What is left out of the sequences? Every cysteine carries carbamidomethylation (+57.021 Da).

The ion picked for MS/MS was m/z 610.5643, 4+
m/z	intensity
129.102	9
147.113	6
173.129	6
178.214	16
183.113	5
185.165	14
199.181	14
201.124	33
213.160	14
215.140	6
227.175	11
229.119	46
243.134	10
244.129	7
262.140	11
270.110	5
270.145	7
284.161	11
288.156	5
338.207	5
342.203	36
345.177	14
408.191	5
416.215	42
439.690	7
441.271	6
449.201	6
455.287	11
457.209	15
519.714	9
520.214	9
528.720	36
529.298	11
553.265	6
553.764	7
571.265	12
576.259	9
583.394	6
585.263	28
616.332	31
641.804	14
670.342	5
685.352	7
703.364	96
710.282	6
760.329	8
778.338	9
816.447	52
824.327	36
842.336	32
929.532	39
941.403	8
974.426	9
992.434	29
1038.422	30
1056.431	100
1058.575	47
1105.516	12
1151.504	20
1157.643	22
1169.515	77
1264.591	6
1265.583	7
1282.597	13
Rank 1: not identified
Precursor neutral mass: 2438.228 Da

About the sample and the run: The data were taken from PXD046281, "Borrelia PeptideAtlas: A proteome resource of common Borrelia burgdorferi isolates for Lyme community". The origin of the sample is Borreliella burgdorferi. Experimental condition: run type: fraction series; strain: B31-5A4; extract: total proteome, high pH reversed-phase fractionation; fraction: fraction 11.